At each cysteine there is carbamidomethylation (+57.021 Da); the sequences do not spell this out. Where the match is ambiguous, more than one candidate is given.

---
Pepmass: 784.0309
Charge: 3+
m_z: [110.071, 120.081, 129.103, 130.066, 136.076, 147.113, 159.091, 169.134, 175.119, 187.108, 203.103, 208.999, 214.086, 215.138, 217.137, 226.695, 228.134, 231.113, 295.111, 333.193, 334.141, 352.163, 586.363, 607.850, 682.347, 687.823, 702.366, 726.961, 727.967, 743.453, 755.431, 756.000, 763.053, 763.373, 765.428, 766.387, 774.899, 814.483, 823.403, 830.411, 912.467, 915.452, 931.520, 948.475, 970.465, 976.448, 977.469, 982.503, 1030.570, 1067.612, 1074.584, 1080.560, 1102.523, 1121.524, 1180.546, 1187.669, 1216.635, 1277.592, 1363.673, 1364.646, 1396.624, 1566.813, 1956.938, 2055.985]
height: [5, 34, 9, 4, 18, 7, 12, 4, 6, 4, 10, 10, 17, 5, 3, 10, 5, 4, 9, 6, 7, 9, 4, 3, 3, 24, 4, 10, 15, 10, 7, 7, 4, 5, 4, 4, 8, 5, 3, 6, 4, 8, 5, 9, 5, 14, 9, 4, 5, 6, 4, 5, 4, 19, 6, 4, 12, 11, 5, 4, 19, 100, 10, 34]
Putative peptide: unidentified

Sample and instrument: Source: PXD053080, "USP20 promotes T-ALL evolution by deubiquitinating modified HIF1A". Sample species: Homo sapiens. Sample details: material: cell lysate immunoprecipitate; genotype: USP20-Flag overexpression; treatment: anti-Flag (USP20-Flag) pull-down. Digestion protease: trypsin. The mass spectrometer was Orbitrap Exploris 480. Processing: isotope clusters collapsed and converted to charge 1; other peaks left as measured.